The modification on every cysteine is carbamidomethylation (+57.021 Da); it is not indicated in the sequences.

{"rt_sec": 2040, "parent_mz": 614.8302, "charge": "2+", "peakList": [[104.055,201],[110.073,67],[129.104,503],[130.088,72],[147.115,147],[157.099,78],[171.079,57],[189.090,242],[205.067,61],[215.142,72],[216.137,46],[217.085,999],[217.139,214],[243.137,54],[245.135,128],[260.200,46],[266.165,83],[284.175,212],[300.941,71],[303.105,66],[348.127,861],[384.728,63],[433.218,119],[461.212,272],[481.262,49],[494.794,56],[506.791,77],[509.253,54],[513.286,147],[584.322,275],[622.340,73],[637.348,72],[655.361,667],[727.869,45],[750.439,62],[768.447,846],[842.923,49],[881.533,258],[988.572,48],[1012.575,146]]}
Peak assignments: 147.115 = y(1) +K; 284.175 = y(2) +H; 513.286 = y(4) +TQ; 584.322 = y(5) +A; 655.361 = y(6) +A; 768.447 = y(7) +I; 384.728 = y(7)^2; 881.533 = y(8) +I; 1012.575 = y(9) +M; 506.791 = y(9)^2; 217.085 = b(2) +SE; 348.127 = b(3) +M; 461.212 = b(4) +I; 129.104 = y(1)-H2O; 130.088 = y(1)-NH3; 266.165 = y(2)-H2O; 637.348 = y(6)-H2O; 750.439 = y(7)-H2O; 189.090 = a(2); 433.218 = a(4); 217.139 = internal MI-CO; 245.135 = internal MI; 104.055 = Imm-M; 110.073 = Imm-H
Peptide call: SEMIIAATQHK
Probability: 0.99
Close rivals: -
Modified residues: none
Calculated mass: 1227.6282 Da
Intensity explained: 88%
Backbone bonds with an ion: 8 of 10
Residues whose order the peaks leave open: S1-E2, T8-Q9

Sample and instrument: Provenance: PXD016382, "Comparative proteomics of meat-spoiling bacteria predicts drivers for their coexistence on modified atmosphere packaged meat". Digestion: trypsin. MS2 spectra: HCD, acquired on Q Exactive HF-X.